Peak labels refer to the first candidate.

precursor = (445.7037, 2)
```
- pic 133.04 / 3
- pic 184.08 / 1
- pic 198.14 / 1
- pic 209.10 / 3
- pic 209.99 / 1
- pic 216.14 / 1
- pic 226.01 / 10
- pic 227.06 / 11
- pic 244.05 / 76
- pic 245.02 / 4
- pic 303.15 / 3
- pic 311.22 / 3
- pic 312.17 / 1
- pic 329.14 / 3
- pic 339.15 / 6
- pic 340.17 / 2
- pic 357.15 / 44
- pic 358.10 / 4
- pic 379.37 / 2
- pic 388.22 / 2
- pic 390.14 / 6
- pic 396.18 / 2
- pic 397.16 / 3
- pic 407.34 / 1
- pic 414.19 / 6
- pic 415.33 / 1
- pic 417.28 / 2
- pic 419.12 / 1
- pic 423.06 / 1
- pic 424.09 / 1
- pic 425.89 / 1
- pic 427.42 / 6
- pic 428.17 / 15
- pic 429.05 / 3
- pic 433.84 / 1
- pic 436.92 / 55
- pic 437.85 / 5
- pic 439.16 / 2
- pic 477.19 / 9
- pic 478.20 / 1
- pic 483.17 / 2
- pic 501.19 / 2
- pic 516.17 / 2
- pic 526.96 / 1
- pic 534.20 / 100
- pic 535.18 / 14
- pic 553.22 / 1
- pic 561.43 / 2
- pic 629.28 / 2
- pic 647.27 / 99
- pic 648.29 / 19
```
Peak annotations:
ion	m/z
y2 +FH	303.15
y3 +S	390.14
y4 +S	477.19
y5 +G	534.20
y6 +L	647.27
b2 +NE	244.05
b3 +L	357.15
b4 +G	414.19
b5 +S	501.19
y5-H2O	516.17
y6-H2O	629.28
b2-H2O	226.01
b2-NH3	227.06
b3-H2O	339.15
b4-NH3	397.16
a3	329.14
precursor-H2O^2+	436.92
b3 iso1	358.10
b4 iso1	415.33
y4 iso1	478.20
y5 iso1	535.18
y6 iso1	648.29
Proposed peptides: {"NELGSSFH": "low", "DQLGSSFH": "low"}
Different peptides fit this precursor.
Precursor neutral mass: 889.393 Da

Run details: Recorded for this sample: run type: standard; material: synthetic tryptic peptide pool. Setup: Orbitrap Fusion ETD, CID. Fragment m/z values are accurate only to about 0.5. No biological sample was used; the peptides were synthesised.